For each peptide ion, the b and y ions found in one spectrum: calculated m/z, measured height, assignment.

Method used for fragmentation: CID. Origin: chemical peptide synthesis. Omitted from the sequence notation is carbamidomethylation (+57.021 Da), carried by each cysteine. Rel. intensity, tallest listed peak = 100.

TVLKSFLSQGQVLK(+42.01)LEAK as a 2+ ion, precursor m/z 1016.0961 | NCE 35
314.207 2 "b3"; 347.193 4 "y3"; 442.302 6 "b4"; 460.277 16 "y4"; 514.311 3 "y9++"
529.334 8 "b5"; 531.303 2 "b10++"; 578.340 1 "y10++"; 595.332 4 "b11++"; 621.856 5 "y11++"
630.382 23 "y5"; 676.403 12 "b6"; 678.398 2 "y12++"; 743.466 32 "y6"; 786.461 7 "b14++"
789.487 33 "b7"; 795.448 5 "y14++"; 842.535 19 "y7"; 859.496 37 "y15++"; 876.519 16 "b8"
907.525 44 "b16++"; 916.038 35 "y16++"; 943.043 21 "b17++"; 965.572 6 "y17++"; 970.593 17 "y8"
1004.578 24 "b9"; 1027.615 43 "y9"; 1061.599 7 "b10"; 1155.673 29 "y10"; 1189.658 15 "b11"
1242.705 100 "y11"; 1288.726 15 "b12"; 1355.789 43 "y12"; 1401.810 16 "b13"; 1502.858 26 "y13"
1571.916 29 "b14"; 1589.890 51 "y14"; 1685.000 15 "b15"; 1717.985 2 "y15"; 1814.042 10 "b16"
1885.079 2 "b17"

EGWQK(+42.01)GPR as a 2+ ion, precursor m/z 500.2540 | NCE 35
175.119 2 "y1"; 187.071 4 "b2"; 272.172 21 "y2"; 314.182 9 "y5++"; 329.193 100 "y3"
373.151 4 "b3"; 407.222 18 "y6++"; 627.357 13 "y5"; 671.315 5 "b5"; 728.336 2 "b6"

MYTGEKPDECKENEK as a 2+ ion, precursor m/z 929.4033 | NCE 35
295.111 2 "b2"; 390.198 6 "y3"; 396.159 3 "b3"; 453.180 1 "b4"; 519.241 6 "y4"
582.223 13 "b5"; 638.796 5 "y10++"; 647.336 4 "y5"; 710.318 8 "b6"; 731.828 8 "y12++"
734.808 1 "b12++"; 782.351 24 "y13++"; 791.829 5 "b13++"; 807.371 11 "b7"; 856.351 20 "b14++"
863.883 6 "y14++"; 922.398 10 "b8"; 936.409 7 "y7"; 1051.436 12 "y8"; 1148.489 100 "y9"
1211.471 4 "b10"; 1276.584 16 "y10"; 1339.566 8 "b11"; 1405.626 2 "y11"; 1462.648 3 "y12"
1468.608 7 "b12"; 1563.696 3 "y13"; 1582.651 3 "b13"

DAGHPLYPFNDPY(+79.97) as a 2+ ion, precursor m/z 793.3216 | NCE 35
359.100 74 "y2"; 381.152 4 "b4"; 474.127 20 "y3"; 588.170 8 "y4"; 591.289 16 "b6"
662.801 5 "b12++"; 700.290 6 "y11++"; 735.239 2 "y5"; 735.808 6 "y12++"; 754.352 100 "b7"
832.291 85 "y6"; 995.355 13 "y7"; 998.473 7 "b9"; 1108.439 1 "y8"; 1112.516 18 "b10"
1205.491 4 "y9"; 1227.543 78 "b11"

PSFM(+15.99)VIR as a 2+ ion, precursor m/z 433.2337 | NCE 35
175.119 23 "y1"; 185.092 33 "b2"; 288.203 15 "y2"; 332.160 6 "b3"; 341.191 13 "y5++"
384.707 5 "y6++"; 387.271 24 "y3"; 479.196 7 "b4"; 534.307 24 "y4"; 578.264 11 "b5"
681.375 100 "y5"; 691.348 16 "b6"; 768.407 64 "y6"

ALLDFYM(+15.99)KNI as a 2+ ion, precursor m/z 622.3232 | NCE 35
185.128 1 "b2"; 298.213 2 "b3"; 374.240 2 "y3"; 413.239 2 "b4"; 499.754 2 "b8++"
521.275 3 "y4"; 530.263 5 "y8++"; 556.776 100 "b9++"; 560.308 3 "b5"; 684.339 3 "y5"
723.371 2 "b6"; 831.407 3 "y6"; 870.407 4 "b7"; 946.434 5 "y7"; 998.502 5 "b8"
1059.518 2 "y8"; 1112.544 4 "b9"

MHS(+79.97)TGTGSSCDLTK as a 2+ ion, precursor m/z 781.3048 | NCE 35
248.160 2 "y2"; 269.107 25 "b2"; 361.245 6 "y3"; 436.105 4 "b3"; 476.271 3 "y4"
537.153 1 "b4"; 594.174 2 "b5"; 636.302 4 "y5"; 657.728 2 "b12++"; 695.222 4 "b6"
708.252 4 "b13++"; 715.784 16 "y13++"; 723.334 100 "y6"; 752.243 3 "b7"; 810.366 7 "y7"
839.275 2 "b8"; 867.388 15 "y8"; 968.435 5 "y9"; 1025.457 14 "y10"; 1126.505 21 "y11"
1201.365 6 "b11"; 1293.503 21 "y12"; 1314.449 4 "b12"; 1415.497 1 "b13"